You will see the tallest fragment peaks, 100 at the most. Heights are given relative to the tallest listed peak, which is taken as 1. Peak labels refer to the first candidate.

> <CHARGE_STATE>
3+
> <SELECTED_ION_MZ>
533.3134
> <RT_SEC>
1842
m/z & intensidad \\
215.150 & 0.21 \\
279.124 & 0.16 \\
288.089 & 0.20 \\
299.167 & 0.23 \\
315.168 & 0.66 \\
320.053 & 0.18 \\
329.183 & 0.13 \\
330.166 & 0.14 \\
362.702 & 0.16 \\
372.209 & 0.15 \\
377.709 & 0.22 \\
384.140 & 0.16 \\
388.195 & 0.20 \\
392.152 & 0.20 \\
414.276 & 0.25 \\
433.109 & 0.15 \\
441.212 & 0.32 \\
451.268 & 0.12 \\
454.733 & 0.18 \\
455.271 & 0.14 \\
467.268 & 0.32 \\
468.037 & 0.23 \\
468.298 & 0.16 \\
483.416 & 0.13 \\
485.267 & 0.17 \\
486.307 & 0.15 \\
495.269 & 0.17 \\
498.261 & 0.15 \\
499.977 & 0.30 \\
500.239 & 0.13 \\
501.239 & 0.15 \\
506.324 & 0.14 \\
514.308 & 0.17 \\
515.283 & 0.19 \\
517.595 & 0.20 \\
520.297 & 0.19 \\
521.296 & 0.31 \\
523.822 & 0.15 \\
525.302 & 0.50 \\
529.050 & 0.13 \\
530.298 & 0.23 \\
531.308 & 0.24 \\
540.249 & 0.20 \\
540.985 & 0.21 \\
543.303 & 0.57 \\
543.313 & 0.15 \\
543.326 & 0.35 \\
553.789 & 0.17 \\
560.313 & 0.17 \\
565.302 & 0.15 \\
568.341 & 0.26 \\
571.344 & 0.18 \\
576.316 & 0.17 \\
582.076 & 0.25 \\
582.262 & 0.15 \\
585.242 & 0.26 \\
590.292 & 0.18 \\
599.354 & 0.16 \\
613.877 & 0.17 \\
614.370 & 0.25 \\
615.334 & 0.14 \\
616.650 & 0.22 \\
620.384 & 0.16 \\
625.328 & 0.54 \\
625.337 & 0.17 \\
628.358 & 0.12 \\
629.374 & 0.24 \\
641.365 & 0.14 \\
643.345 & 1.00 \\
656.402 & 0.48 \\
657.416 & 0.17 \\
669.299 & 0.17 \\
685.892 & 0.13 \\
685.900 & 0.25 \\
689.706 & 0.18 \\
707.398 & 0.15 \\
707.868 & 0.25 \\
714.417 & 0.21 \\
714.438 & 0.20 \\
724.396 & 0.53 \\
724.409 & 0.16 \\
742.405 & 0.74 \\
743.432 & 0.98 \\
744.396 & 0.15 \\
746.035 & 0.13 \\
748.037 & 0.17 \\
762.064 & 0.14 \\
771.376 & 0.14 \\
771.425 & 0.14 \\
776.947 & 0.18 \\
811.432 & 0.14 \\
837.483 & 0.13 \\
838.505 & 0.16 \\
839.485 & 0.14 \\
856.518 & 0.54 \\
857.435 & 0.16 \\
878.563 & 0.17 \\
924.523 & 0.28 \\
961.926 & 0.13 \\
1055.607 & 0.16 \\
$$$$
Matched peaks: 414.276 y4; 543.313 y5; 656.402 y6; 743.432 y7; 856.518 y8; 485.267 b5; 643.345 b7; 742.405 b8; 1055.607 b11; 525.302 y5-H2O; 838.505 y8-H2O; 839.485 y8-NH3; 467.268 b5-H2O; 625.328 b7-H2O; 724.396 b8-H2O; 362.702 b8-H2O++; 837.483 b9-H2O; 924.523 b10-H2O; 714.417 a8; 315.168 int. EGK; 330.166 int. SLE
Putative peptide: EKLGGSAVISLEGKPL (prob. 0.90)
Formula: C71H124N18O23
Monoisotopic mass: 1596.9087 Da
Precursor mass error: +6.1 ppm
Backbone bonds with an ion: 7 of 15
From protein: Cofilin-1 (Cfl1, P18760)
Protein positions: 151-166

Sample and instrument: organism=Mus musculus. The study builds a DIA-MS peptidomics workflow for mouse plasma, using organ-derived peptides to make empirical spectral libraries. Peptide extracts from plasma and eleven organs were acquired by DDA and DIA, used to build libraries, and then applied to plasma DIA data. Conditions of this sample: material: liver; extract: endogenous peptide extract. The peptides were measured without protease digestion. Instrument = timsTOF HT.